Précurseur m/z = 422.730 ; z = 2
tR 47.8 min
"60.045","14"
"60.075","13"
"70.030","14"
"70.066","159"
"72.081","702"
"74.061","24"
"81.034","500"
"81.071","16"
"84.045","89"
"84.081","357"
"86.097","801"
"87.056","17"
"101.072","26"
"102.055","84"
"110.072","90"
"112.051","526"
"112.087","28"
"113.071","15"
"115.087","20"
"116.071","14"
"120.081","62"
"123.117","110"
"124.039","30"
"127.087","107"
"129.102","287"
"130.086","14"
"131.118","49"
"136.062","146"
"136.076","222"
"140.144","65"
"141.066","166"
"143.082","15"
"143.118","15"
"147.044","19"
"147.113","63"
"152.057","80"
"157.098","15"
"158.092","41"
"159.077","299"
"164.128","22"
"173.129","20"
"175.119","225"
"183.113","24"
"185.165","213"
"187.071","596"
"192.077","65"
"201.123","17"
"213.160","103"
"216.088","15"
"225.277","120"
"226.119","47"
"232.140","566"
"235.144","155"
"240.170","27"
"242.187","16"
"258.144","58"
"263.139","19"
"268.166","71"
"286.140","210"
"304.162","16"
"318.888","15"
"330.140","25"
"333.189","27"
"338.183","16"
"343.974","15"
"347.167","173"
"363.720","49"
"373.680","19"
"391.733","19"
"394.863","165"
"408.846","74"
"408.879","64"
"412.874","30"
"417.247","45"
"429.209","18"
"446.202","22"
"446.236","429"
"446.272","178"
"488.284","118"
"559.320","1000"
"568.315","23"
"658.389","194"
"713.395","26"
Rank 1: GEVLVDGR
Conf.: very high
Mods: none | Formula: C35H61N11O13 | Intensity explained: 55% | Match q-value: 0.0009 | Measured neutral mass: 843.445 Da | Peptide ends: one end was not made by the enzyme | Residues whose order the peaks leave open: G1-E2
Assignments: 175.119 y1 | 232.140 y2 | 347.167 y3 | 446.236 y4 | 559.320 y5 | 658.389 y6 | 187.071 b2 | 286.140 b3 | 158.092 y1-NH3 | 330.140 y3-NH3 | 429.209 y4-NH3 | 159.077 a2 | 258.144 a3 | 185.165 VL-CO internal | 213.160 VL internal | 72.081 Imm-V | 84.045 Imm-E-H2O | 86.097 Imm-L/I | 102.055 Imm-E | 112.087 Imm-R-NH3

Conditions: Proteins were subjected to digestion with trypsin. The fragmentation method was HCD, and the measurements were made on Q Exactive HF.